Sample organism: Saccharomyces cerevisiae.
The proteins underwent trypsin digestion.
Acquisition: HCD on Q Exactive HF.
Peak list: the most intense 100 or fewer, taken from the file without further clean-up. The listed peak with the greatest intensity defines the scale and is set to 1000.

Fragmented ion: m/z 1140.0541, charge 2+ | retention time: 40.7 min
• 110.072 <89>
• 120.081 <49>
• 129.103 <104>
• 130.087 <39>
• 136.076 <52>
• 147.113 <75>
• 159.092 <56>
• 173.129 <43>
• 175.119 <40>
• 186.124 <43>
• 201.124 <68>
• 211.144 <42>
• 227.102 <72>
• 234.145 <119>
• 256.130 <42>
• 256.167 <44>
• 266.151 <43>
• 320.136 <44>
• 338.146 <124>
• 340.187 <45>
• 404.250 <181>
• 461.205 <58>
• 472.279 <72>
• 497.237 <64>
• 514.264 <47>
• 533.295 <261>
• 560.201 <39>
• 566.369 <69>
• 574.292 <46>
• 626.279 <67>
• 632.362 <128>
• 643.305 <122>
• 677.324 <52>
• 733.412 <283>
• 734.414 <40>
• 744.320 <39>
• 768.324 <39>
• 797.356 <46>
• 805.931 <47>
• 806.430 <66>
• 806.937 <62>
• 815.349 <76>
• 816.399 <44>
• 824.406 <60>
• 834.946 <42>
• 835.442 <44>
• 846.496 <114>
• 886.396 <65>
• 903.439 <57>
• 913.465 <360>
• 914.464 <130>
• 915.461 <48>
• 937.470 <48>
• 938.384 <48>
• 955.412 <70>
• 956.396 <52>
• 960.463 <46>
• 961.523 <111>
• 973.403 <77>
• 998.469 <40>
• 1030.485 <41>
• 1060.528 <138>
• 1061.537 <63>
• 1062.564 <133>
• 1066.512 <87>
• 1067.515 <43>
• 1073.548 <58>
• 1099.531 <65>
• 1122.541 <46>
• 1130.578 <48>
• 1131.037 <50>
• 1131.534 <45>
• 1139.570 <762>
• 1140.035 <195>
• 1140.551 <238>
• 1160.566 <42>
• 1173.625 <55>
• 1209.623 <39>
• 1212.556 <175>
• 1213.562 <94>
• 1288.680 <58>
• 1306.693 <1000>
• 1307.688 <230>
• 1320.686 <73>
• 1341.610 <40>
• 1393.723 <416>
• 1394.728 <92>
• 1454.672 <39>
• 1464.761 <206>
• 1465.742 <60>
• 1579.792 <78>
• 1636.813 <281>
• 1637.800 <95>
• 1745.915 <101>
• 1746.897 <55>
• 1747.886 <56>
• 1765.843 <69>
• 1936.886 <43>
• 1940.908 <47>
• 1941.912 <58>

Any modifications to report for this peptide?
Modifications to report: none.

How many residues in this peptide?
Peptide length = 23 residues.

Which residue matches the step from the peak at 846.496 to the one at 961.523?
Gap: 115.027 | Match: aspartate (D) | Residue mass: 115.027

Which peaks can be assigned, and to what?
y1 147.113, y2 234.145, y4 404.250, y5 533.295, y6 632.362, y7 733.412, y8 846.496, y9 961.523, y10 1062.564, y11 1209.623, y12 1306.693, y13 1393.723, y14 1464.761, y15 1579.792, y16 1636.813, y17 1765.843, b3 256.167, b6 514.264, b7 643.305, b9 815.349, b10 886.396, y1-H2O 129.103, y1-NH3 130.087, y12-H2O 1288.680, b6-NH3 497.237, b7-NH3 626.279, b11-H2O 955.412, b11-NH3 956.396, internal LS-CO 173.129, internal LS 201.124, internal ASP 256.130, internal PFTD 461.205, internal PFTDI 574.292, Imm-F 120.081, y7 13C 734.414, y12 13C 1307.688, y13 13C 1394.728

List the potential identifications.
AALSGNEGDASPFTDITVEGISK (almost certain)

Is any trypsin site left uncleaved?
Count: 0.

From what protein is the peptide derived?
DNA-directed RNA polymerase II subunit RPB2 (RPB2, P08518), residues 1035 to 1057.

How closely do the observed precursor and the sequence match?
Expected m/z 1140.0555; deviation -1.2 ppm.

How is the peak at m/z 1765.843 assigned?
m/z 1765.843 is due to y17, that is, the last 17 residues (EGDASPFTDITVEGISK), charge 1+.